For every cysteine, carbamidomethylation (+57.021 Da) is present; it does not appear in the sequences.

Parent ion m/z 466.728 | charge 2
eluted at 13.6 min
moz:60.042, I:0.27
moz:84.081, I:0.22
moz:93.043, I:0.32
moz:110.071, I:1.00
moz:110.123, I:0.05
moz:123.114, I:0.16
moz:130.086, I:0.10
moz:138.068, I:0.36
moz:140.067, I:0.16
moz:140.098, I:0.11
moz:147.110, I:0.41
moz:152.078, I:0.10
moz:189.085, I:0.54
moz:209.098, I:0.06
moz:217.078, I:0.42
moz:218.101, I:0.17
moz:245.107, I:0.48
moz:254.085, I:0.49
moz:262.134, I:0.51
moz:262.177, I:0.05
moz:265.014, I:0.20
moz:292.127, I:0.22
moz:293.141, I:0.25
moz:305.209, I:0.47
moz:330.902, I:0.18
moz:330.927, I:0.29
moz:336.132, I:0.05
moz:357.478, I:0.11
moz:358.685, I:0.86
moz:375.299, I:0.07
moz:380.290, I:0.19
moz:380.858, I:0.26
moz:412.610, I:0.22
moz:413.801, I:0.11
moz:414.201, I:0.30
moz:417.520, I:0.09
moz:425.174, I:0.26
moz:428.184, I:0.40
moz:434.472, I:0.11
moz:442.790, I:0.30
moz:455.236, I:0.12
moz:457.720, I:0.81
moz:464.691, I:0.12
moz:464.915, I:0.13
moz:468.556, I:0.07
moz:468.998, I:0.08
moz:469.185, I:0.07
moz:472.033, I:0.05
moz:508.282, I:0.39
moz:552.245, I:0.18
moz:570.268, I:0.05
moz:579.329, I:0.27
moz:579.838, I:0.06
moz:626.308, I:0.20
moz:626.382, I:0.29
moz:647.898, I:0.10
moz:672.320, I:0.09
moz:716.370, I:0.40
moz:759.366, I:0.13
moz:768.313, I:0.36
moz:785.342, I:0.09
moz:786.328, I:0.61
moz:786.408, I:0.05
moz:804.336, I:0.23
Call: SEHAFVDK (prob. 0.65); other (prob. 0.35)
Fragment matches:
Imm-H	110.071
y6^2+	358.685
parent-H2O^2+	457.720
b7	786.328
a2	189.085
y2	262.134
y2-NH3	245.107
b2	217.078
y1	147.110
y6	716.370
b7-H2O	768.313
y7-H2O^2+	414.201
b4	425.174
Imm-K-NH3	84.081
internal HAFV	455.236
y1-NH3	130.086
b3-H2O	336.132

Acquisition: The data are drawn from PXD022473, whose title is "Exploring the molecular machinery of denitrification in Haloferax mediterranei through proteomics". Source species: Haloferax mediterranei ATCC 33500. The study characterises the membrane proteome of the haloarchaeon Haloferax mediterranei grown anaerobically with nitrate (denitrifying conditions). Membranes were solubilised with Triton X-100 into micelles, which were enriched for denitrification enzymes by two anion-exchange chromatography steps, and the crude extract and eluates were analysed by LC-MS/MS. Recorded for this sample: strain: R-4 (ATCC 33500); material: membrane fraction (detergent micelles); genotype: wild type; treatment: anaerobic with 50 mM nitrate (denitrifying); time: 6 days anaerobic incubation; medium: 20% salt water with 0.5% yeast extract; extract: Triton X-100 solubilised membrane proteins; method: reversed-phase peptide LC, positive ESI QTOF, Auto MS/MS. Digested with trypsin. Fragmentation method: CID.